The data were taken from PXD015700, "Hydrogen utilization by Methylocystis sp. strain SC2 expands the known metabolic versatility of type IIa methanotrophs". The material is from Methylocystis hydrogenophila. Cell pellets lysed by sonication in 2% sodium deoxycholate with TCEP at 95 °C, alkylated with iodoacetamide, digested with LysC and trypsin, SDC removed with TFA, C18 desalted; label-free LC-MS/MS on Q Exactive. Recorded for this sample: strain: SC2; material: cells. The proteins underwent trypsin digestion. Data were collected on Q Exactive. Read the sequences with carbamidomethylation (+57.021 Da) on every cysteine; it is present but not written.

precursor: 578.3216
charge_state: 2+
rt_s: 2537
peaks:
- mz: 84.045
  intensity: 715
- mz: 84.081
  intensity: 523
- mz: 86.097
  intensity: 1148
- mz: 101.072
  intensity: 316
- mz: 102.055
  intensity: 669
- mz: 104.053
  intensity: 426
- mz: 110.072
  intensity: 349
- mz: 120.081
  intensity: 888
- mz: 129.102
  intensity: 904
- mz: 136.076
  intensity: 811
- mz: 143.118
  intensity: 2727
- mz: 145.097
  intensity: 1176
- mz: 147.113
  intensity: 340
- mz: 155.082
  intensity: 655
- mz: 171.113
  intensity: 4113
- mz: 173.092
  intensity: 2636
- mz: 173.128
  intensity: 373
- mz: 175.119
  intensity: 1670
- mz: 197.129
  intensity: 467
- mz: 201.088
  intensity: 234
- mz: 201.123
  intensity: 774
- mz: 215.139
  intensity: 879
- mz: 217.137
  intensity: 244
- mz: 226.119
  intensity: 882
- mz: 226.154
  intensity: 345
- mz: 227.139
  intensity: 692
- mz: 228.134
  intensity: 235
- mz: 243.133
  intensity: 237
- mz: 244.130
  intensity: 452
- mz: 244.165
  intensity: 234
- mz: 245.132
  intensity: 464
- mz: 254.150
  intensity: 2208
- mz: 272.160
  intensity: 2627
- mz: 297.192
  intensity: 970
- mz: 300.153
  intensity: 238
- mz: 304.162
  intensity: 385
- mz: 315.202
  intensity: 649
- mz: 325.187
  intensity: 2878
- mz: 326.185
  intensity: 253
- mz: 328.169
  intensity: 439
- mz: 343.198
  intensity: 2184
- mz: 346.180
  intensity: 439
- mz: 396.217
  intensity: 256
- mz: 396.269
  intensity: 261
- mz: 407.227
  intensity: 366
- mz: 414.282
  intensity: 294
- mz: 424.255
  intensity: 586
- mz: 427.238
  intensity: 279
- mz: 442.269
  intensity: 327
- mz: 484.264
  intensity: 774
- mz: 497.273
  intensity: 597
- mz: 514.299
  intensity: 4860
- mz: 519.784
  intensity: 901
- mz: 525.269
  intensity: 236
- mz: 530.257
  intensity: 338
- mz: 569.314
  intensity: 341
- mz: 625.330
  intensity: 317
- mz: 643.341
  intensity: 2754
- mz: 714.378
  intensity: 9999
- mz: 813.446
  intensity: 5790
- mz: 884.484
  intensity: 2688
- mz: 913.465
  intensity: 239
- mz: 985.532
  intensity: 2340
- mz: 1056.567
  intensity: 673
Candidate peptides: {"VATAVAEPLER": "99%"}
Formula: C50H86N14O17
Calculated mass: 1154.6295 Da
Mass error: -0.8 ppm
Bonds covered: 9 of 10
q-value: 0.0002
Order not shown by the fragments: P8-L9
Assigned peaks:
  84.045 Imm-E-H2O
  86.097 Imm-L/I
  102.055 Imm-E
  143.118 a2
  145.097 internal AT-CO
  155.082 internal AT-H2O
  171.113 b2
  173.092 internal AT
  175.119 y1
  201.088 internal AE
  215.139 internal LE-CO
  226.119 internal ATA-H2O
  243.133 internal LE
  244.130 internal ATA
  244.165 a3
  254.150 b3-H2O
  272.160 b3
  300.153 internal VAE
  304.162 y2
  315.202 a4
  325.187 b4-H2O
  343.198 b4
  407.227 y7++
  424.255 b5-H2O
  442.269 b5
  484.264 y9-H2O++
  497.273 y4-NH3
  514.299 y4
  519.784 y10-H2O++
  569.314 parent-H2O++
  625.330 y5-H2O
  643.341 y5
  714.378 y6
  813.446 y7
  884.484 y8
  985.532 y9
  1056.567 y10